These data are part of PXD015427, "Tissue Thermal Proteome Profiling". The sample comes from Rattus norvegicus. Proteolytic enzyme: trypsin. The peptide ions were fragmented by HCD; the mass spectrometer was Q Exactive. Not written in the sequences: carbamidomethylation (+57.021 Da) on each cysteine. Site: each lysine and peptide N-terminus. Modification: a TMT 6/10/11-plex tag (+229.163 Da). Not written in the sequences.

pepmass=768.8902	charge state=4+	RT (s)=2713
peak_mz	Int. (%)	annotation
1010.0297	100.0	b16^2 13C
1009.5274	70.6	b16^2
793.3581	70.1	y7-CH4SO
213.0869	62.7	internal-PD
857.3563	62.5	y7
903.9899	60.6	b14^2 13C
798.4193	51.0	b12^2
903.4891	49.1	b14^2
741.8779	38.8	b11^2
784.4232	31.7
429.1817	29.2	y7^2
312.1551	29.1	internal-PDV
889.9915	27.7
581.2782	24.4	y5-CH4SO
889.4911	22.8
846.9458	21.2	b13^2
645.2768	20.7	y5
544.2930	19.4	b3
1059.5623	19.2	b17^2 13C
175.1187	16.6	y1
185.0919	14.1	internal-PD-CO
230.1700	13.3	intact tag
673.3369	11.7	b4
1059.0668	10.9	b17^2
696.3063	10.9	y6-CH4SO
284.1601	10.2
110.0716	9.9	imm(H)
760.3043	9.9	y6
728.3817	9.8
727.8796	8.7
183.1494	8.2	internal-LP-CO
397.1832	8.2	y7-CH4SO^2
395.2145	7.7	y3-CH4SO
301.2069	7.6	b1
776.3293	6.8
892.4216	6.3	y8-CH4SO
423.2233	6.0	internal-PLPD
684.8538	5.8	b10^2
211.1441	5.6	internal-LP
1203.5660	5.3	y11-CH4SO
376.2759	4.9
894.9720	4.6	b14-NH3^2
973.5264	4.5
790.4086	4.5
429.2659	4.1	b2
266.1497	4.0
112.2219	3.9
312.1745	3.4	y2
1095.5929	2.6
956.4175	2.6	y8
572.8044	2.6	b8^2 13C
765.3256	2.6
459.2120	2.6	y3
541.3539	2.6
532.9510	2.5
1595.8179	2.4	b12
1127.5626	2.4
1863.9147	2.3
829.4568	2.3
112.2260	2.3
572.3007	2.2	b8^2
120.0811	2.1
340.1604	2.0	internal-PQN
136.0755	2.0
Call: AQDELSNRPQNLPLPDVVPDGEM[Oxidation]HR
Match confidence: confident, 99%
Alternatives: none close
Molecular formula: C127[13C]4H211N38[15N]O44S; Calculated mass: 3071.5297 Da; Matched intensity: 85%; Bonds covered: 18 of 24; From protein: Ubiquitin-conjugating enzyme E2 J2 (Ube2j2, A0A0G2K8C5); Order not fixed by the main ion series: L5-R8, P9-Q10, P15-D16, G21-E22